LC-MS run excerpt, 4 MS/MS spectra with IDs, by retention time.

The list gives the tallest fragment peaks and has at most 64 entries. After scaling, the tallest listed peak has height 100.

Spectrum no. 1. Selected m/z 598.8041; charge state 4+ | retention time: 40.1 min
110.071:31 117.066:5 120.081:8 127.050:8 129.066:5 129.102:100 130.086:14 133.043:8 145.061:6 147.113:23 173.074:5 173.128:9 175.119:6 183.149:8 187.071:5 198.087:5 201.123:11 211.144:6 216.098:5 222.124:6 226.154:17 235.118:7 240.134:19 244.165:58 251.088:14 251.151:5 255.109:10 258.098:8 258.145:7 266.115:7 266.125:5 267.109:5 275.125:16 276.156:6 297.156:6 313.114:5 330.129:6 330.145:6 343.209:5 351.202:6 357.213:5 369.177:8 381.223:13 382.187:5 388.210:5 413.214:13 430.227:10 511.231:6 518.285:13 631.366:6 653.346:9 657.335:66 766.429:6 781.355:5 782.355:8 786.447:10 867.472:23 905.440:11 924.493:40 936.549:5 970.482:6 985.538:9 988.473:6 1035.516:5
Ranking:
1. EKENIRQEISIM[+15.9949]NC[+57.0215]LHHPK, high, 90%
Modified residues: oxidation on M12 and carbamidomethylation on C14; Chemical formula: C100H166N32O32S2; Calculated mass: 2391.1787 Da; Protein match: Myosin light chain kinase, smooth muscle (MYLK, Q15746); Neutral mass: 2391.187 Da
Peak labels:
147.113,y1
244.165,y2
381.223,y3
518.285,y4
631.366,y5
905.440,y7
258.145,b2
129.102,y1-H2O
130.086,y1-NH3
226.154,y2-H2O
988.473,y8-CH4SO
240.134,b2-H2O
369.177,b3-H2O
388.210,int(LHH)
110.071,imm H
133.043,imm C(cam)

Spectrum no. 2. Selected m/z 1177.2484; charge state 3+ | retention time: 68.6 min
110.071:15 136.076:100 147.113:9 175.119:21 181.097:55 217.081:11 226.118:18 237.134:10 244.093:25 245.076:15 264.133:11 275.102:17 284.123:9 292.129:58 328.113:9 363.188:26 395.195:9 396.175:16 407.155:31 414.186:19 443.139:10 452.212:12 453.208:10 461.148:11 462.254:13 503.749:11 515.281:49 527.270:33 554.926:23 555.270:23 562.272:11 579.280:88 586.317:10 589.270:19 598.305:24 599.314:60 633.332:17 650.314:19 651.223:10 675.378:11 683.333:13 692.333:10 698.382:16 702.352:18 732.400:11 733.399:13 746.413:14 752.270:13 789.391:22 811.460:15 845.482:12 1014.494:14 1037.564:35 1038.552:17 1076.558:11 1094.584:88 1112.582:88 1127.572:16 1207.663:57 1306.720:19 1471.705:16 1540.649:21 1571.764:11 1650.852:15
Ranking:
1. YQDEDTPPQEHISPQITNEVIGPELVHVSEK isolated at M+1, high, 90%
Modified residues: none; Chemical formula: C154H238N40O55; Calculated mass: 3527.7056 Da; Protein match: Disks large homolog 1 (DLG1, Q12959); Neutral mass: 3528.723 Da (M+1 peak)
Peak labels:
147.113,y1
363.188,y3
462.254,y4
599.314,y5
698.382,y6
811.460,y7
1037.564,y9
1094.584,y10
1207.663,y11
1306.720,y12
1650.852,y15
1038.552,y19 2+
292.129,b2
407.155,b3
651.223,b5
752.270,b6
1540.649,b13
1076.558,y10-H2O
275.102,b2-NH3
264.133,a2
217.081,int(DT)
226.118,int(PQ)
237.134,int(VH)
244.093,int(QD)
245.076,int(DE)
284.123,int(GPE)
452.212,int(PPQE)
453.208,int(HVSE)
461.148,int(DEDT)
589.270,int(PPQEH)
675.378,int(PELVHV)
683.333,int(PQITNE)
692.333,int(PQEHIS)
702.352,int(PPQEHI)
110.071,imm H
136.076,imm Y

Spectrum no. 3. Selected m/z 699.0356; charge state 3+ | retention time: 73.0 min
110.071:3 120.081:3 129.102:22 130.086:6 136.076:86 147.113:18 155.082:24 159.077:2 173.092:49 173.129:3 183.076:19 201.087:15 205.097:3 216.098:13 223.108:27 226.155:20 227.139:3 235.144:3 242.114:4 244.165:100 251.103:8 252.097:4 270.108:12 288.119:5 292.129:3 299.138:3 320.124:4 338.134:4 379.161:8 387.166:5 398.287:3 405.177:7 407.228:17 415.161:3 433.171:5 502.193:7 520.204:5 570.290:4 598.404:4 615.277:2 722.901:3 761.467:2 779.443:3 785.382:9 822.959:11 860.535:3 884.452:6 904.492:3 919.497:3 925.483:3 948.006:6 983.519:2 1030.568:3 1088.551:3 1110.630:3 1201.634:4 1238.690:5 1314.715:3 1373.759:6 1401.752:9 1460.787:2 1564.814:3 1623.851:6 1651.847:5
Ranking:
1. EASYSLIRKYVSQYYPK, very high, 99%
Modified residues: none; Chemical formula: C98H147N23O28; Calculated mass: 2094.0786 Da; Protein match: Heterochromatin protein 1-binding protein 3 (HP1BP3, Q5SSJ5); Neutral mass: 2094.085 Da
Peak labels:
147.113,y1
244.165,y2
407.228,y3
570.290,y4
785.382,y6
884.452,y7
722.901,y11 2+
779.443,y12 2+
822.959,y13 2+
904.492,y14 2+
948.006,y15 2+
983.519,y16 2+
201.087,b2
288.119,b3
129.102,y1-H2O
130.086,y1-NH3
226.155,y2-H2O
227.139,y2-NH3
183.076,b2-H2O
270.108,b3-H2O
433.171,b4-H2O
520.204,b5-H2O
1030.568,b9-H2O
173.092,a2
159.077,int(AS)
216.098,int(SQ)
223.108,int(SY-CO)
251.103,int(SY)
292.129,int(QY)
320.124,int(SYS-H2O)
338.134,int(SYS)
379.161,int(SQY)
398.287,int(IRK)
136.076,imm Y

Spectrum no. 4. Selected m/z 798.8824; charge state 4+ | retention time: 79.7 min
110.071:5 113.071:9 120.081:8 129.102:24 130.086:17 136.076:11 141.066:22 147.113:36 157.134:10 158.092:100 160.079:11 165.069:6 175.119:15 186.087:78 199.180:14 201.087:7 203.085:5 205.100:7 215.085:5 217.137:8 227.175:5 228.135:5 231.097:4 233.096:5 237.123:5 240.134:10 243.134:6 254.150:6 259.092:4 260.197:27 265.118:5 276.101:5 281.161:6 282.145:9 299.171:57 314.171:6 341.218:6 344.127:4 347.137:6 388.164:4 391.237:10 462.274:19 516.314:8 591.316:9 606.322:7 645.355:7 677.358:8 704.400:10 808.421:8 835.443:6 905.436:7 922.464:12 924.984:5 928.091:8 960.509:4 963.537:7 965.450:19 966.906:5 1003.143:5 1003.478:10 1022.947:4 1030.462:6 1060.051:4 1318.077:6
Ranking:
1. NAIINC[+57.0215]LDEDRQREEEEDKMLEAMIK, high, 90%
Modified residues: carbamidomethylation on C6; Chemical formula: C130H218N38O49S3; Calculated mass: 3191.4897 Da; Protein match: MICAL-like protein 1 (MICALL1, Q8N3F8); Neutral mass: 3191.500 Da
Peak labels:
147.113,y1
260.197,y2
391.237,y3
462.274,y4
591.316,y5
704.400,y6
835.443,y7
963.537,y8
965.450,y23 3+
1003.143,y24 3+
186.087,b2
299.171,b3
129.102,y1-H2O
130.086,y1-NH3
281.161,b3-H2O
282.145,b3-NH3
158.092,a2
199.180,int(II-CO)
201.087,int(EA)
203.085,int(AM)
227.175,int(II)
228.135,int(IN)
231.097,int(EE-CO)
243.134,int(LE)
259.092,int(EE)
314.171,int(LEA)
341.218,int(IIN)
388.164,int(INC[+57.0215])
1003.478,y24 3+ isotope

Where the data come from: The sample analysed here came from Homo sapiens. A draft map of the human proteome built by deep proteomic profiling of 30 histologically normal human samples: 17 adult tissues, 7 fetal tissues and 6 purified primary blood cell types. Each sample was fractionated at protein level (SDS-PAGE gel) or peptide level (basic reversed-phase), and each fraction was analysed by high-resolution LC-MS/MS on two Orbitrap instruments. Sample conditions: clinical group: histologically normal; time: adult; material: rectum; extract: basic reversed-phase peptide fractionation; method: basic reversed-phase fractionation, LTQ Orbitrap Elite; fraction: 04. The digesting enzyme was trypsin. The experiment used HCD for fragmentation.